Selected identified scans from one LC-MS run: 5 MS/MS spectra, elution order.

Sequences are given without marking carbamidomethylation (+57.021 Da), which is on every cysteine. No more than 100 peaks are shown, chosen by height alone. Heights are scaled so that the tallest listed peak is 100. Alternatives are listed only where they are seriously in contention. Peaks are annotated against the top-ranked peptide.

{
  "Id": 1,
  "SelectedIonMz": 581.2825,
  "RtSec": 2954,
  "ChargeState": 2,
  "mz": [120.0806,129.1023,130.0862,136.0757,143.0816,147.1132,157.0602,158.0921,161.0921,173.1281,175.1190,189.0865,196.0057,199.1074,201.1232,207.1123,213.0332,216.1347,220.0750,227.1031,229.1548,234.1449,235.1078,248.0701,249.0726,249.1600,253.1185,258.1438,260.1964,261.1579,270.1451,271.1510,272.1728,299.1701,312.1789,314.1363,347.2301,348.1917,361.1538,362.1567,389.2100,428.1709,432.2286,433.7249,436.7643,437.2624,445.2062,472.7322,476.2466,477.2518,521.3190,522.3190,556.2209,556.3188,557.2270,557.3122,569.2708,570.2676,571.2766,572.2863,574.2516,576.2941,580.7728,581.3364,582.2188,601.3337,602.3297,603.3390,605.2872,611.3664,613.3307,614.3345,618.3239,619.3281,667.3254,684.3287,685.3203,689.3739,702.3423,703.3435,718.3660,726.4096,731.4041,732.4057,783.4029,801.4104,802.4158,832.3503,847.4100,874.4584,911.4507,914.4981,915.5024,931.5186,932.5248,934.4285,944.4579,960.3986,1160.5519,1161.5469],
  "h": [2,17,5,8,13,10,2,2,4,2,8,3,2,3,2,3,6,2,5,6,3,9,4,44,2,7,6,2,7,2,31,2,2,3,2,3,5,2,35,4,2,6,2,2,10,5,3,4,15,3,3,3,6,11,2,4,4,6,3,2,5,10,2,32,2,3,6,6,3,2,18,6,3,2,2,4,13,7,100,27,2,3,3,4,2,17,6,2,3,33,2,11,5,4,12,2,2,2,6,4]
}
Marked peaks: y6 702.3423, b2 248.0701, b3 361.1538, y6 isotope 703.3435, y7 801.4104, y1-H2O 129.1023, y4 476.2466, y6-NH3 685.3203, y8 914.4981, y1 147.1132, y7 isotope 802.4158, a2 220.0750, y8 isotope 915.5024, y1-NH3 130.0862, b3 isotope 362.1567, y6-H2O 684.3287, y5 605.2872, internal PES 314.1363, y4 isotope 477.2518, b2 isotope 249.0726, y3 389.2100, y7-H2O 783.4029, y2-NH3 258.1438
Candidates, best first:
- SCLVPESNQK	99%
Formula: C47H80N14O18S
Cleavages seen: 7 of 9
Taxon: Homo sapiens
Cleavage: one end was not made by the enzyme

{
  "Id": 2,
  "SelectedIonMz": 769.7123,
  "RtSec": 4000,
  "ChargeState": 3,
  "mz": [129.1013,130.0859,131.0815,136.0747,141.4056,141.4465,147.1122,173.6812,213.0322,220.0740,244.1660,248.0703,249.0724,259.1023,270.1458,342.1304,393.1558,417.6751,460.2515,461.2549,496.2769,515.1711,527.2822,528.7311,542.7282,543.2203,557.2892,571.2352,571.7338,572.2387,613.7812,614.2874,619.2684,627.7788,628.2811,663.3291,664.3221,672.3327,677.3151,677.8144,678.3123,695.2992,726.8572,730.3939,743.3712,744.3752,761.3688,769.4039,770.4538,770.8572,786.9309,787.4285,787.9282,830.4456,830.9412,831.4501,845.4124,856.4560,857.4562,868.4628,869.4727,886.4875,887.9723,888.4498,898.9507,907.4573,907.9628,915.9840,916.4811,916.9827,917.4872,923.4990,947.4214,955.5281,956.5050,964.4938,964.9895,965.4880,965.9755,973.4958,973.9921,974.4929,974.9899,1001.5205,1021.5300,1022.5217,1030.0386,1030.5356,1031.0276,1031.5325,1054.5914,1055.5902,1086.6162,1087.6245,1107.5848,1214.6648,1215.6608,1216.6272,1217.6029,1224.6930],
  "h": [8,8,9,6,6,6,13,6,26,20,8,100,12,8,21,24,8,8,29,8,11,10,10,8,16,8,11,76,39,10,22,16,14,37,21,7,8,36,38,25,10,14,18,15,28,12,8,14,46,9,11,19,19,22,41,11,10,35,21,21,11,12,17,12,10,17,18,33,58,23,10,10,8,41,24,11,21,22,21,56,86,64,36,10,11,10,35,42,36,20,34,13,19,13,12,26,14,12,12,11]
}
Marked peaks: b2 248.0703, y18²⁺ isotope 973.9921, y18²⁺ 2nd isotope 974.4929, y17²⁺ isotope 916.4811, y18²⁺ 973.4958, y19²⁺ isotope 1030.5356, y15²⁺ isotope 830.9412, y18²⁺ 3rd isotope 974.9899, y19²⁺ 1030.0386, y17²⁺ 915.9840, y10 1214.6648, y17²⁺ 2nd isotope 916.9827, y15²⁺ 830.4456, y18-NH3²⁺ isotope 965.4880, y7-H2O 868.4628, y18-NH3²⁺ 964.9895, a2 220.0740, y14²⁺ isotope 787.4285, y9 1086.6162, y14²⁺ 2nd isotope 787.9282, y17-NH3²⁺ isotope 907.9628, y17-NH3²⁺ 907.4573, y6 730.3939, y10 isotope 1215.6608, y1 147.1122, y9 isotope 1087.6245, y7 886.4875, b2 isotope 249.0724, y15²⁺ 2nd isotope 831.4501, y7-H2O isotope 869.4727, y4 496.2769, y14²⁺ 786.9309, y19-NH3²⁺ 1021.5300, y18-H2O²⁺ 964.4938, y17²⁺ 3rd isotope 917.4872, internal GNS 259.1023, y1-H2O 129.1013, y1-NH3 130.0859, imm(Y) 136.0747
Candidates, best first:
- SCIDGNSGTSIQSLRPHSYVK selected as M+1	99%
Formula: C96H156N30O34S
Cleavages seen: 11 of 20
Taxon: Homo sapiens

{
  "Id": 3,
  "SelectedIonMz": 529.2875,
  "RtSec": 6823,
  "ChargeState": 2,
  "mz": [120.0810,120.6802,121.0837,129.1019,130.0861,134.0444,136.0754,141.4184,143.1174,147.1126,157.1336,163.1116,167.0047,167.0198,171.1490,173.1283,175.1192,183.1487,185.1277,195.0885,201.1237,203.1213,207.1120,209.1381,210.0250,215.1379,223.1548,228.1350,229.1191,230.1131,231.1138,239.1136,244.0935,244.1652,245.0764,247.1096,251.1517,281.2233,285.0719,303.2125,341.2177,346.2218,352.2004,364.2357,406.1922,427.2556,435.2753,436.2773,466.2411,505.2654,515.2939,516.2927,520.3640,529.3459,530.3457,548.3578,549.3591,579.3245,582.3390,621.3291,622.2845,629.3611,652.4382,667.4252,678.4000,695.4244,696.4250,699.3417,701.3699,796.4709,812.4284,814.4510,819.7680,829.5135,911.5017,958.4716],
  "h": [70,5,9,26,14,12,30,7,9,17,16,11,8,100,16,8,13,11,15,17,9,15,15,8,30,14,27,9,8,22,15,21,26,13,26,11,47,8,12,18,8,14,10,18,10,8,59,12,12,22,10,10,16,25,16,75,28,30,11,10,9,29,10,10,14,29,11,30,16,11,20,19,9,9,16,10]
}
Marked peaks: b5 548.3578, imm(F) 120.0810, b4 435.2753, b2 251.1517, b6 695.4244, b5 isotope 549.3591, a2 223.1548, y2-H2O 244.0935, y2-NH3 245.0764, b3 364.2357, a5 520.3640, b3-H2O 346.2218, y1 134.0444, b4 isotope 436.2773, b6 isotope 696.4250, b7 796.4709, imm(F) isotope 121.0837, b4-H2O²⁺ 209.1381
Candidates, best first:
- HLIALFTQD	99%
Formula: C49H76N12O14
Cleavages seen: 7 of 8
Taxon: Homo sapiens
Cleavage: one end was not made by the enzyme

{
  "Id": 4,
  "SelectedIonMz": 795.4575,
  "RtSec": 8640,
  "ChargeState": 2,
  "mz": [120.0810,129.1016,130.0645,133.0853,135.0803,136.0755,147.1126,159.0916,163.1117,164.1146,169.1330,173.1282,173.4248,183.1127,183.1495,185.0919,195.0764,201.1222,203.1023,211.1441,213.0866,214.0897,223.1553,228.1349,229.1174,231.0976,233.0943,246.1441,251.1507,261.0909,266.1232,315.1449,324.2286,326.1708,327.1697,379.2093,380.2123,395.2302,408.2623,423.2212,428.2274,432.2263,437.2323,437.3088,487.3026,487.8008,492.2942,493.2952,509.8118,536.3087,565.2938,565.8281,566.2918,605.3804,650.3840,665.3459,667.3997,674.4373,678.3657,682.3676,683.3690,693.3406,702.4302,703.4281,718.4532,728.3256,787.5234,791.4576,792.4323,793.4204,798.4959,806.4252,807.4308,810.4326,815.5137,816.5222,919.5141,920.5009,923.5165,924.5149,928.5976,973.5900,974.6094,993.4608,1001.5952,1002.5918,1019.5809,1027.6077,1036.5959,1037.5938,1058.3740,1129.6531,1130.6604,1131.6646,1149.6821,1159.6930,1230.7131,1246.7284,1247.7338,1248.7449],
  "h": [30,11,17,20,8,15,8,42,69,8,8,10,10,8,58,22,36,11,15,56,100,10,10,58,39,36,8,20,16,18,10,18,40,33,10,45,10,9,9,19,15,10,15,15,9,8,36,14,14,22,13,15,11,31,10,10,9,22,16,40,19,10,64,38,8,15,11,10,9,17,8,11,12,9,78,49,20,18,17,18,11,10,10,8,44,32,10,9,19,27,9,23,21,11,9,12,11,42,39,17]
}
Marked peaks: b2-H2O 213.0866, internal PLLLQH 702.4302, y2-H2O 228.1349, internal LQH 379.2093, y10 1246.7284, imm(W) 159.0916, y5 682.3676, internal LPL 324.2286, y10 isotope 1247.7338, y2-NH3 229.1174, internal PLLLQH isotope 703.4281, internal LLQH 492.2942, b2 231.0976, b3-H2O 326.1708, b5-H2O 536.3087, y2 246.1441, y5 isotope 683.3690, y8 1036.5959, b4-H2O 423.2212, y7 isotope 924.5149, y10 2nd isotope 1248.7449, y7 923.5165, internal HLW 437.2323, a2 203.1023, internal LWQ 428.2274, internal LLQH isotope 493.2952, internal LQH isotope 380.2123, y5-NH3 665.3459, y3 432.2263, b2-H2O isotope 214.0897, y8-NH3 1019.5809, y6 810.4326, y9 1149.6821, b6 667.3997, b9-H2O 1027.6077
Candidates, best first:
- ETLPLLLQHLWQV	99%
Formula: C76H120N18O19
Cleavages seen: 9 of 12
Taxon: Homo sapiens
Cleavage: one end was not made by the enzyme

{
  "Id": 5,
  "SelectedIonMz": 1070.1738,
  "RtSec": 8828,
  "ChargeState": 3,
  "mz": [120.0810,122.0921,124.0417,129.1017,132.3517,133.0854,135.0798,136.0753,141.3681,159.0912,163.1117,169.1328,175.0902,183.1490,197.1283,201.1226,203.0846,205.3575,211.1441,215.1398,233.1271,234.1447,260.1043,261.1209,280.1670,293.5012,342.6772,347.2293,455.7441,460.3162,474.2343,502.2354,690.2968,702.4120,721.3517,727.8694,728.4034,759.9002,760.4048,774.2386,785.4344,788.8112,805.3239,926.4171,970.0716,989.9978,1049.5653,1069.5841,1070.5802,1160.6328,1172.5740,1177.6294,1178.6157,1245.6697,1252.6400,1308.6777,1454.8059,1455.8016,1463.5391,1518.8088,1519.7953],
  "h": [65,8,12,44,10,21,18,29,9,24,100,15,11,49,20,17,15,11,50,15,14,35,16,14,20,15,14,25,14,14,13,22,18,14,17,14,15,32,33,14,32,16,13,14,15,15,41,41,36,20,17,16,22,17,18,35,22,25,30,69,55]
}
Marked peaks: y13 1518.8088, y1-H2O 129.1017, y9 1049.5653, y11 1308.6777, y2 234.1447, y13²⁺ isotope 760.4048, y13²⁺ 759.9002, b15 1463.5391, y3 347.2293, y13-CH4SO isotope 1455.8016, b5 502.2354, y13-CH4SO 1454.8059, b7 690.2968, y10 1177.6294, b2 203.0846, y4 460.3162, y6 702.4120, b8 805.3239, a2 175.0902
Candidates, best first:
- AMEGLGMDEGDGEGNILPIMQSIM[+15.9949]QNLLSK selected as M+1	90%
Formula: C133H223N35O48S4
Cleavages seen: 13 of 29
Taxon: Homo sapiens

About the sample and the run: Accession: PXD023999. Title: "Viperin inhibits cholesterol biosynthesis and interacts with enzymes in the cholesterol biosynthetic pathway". The sample was taken from Homo sapiens. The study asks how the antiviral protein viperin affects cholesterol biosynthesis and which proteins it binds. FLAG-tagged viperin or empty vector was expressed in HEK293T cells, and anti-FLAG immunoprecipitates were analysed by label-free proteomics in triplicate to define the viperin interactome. Conditions of this sample: strain: HEK293T; material: cells; genotype: 3x-FLAG-viperin overexpression; treatment: anti-FLAG pull-down; extract: anti-FLAG immunoprecipitation. Cleaved with trypsin. The instrument was Orbitrap Fusion, and the fragmentation method was HCD.